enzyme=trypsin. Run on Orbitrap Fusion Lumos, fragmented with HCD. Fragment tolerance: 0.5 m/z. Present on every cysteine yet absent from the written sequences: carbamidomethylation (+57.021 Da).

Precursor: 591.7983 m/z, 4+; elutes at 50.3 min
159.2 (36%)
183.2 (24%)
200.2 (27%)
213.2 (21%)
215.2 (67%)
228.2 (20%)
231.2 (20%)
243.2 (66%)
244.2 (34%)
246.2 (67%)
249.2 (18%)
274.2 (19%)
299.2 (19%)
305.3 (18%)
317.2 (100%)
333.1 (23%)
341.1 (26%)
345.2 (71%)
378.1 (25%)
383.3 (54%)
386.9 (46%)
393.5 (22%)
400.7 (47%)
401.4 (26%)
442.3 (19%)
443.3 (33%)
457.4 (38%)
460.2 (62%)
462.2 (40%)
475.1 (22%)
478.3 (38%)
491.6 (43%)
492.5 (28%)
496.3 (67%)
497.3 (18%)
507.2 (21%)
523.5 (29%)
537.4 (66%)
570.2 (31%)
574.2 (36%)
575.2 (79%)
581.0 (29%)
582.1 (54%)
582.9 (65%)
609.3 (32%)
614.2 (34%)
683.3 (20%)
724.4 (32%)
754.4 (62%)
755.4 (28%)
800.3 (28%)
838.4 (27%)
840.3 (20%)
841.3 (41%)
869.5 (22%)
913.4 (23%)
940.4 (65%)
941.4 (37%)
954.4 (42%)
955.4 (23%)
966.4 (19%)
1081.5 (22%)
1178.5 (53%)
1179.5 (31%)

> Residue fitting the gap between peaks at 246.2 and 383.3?
That is a gap of 137.1, so it matches histidine (H) (residue mass 137.1).

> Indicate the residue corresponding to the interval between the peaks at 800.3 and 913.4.
Gap 113.1: leucine or isoleucine (L/I), residue mass 113.1.

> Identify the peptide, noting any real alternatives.
HPLHEWICLPDQNDIIHAR
Confidence in the match: 0.99

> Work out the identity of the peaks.
159.2	imm. W
228.2	y2-H2O+
243.2	b4++
246.2	y2+
305.3	y5++
383.3	y3+
400.7	b6++
457.4	b7++
478.3	y4-H2O+
496.3	y4+
497.3	y4+ M+1
537.4	b8++
581.0	y10-H2O++
609.3	y5+
614.2	b5+
724.4	y6+
800.3	b6+
838.4	y7+
869.5	b14-H2O++
913.4	b7+
940.4	y15++
966.4	y8+
1081.5	y9+
1178.5	y10+
1179.5	y10+ M+1

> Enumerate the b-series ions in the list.
b4, b5, b6, b7 and b8.

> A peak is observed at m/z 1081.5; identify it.
m/z 1081.5 is labelled y9+, which refers to the last 9 residues (DQNDIIHAR), charge 1+.

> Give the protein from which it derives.
Nebulin (NEB, P20929), residues 3598 to 3616.